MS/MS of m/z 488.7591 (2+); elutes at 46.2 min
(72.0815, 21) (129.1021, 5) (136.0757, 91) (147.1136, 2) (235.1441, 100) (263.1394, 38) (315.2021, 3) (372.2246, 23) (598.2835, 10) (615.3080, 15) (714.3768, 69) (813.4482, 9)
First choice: YVVQDGPAK
Confidence in the match: secure
Calculated mass: 975.5025 Da
Error: +1.1 ppm
Bond coverage: 6 of 8
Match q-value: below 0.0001
Measured neutral mass: 975.504 Da
Order not fixed by the main ion series: Q4-D5, P7-A8
Marked peaks: 72.08 [immonium V] | 129.10 [y1-H2O] | 136.08 [immonium Y] | 147.11 [y1] | 235.14 [a2] | 263.14 [b2] | 315.20 [y3] | 372.22 [y4] | 598.28 [y6-NH3] | 615.31 [y6] | 714.38 [y7] | 813.45 [y8]

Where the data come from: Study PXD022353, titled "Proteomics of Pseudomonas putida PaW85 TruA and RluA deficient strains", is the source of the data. Sample organism: Pseudomonas putida KT2440. Proteins were proteolysed with trypsin. What were the spectra measured on? LTQ Orbitrap XL.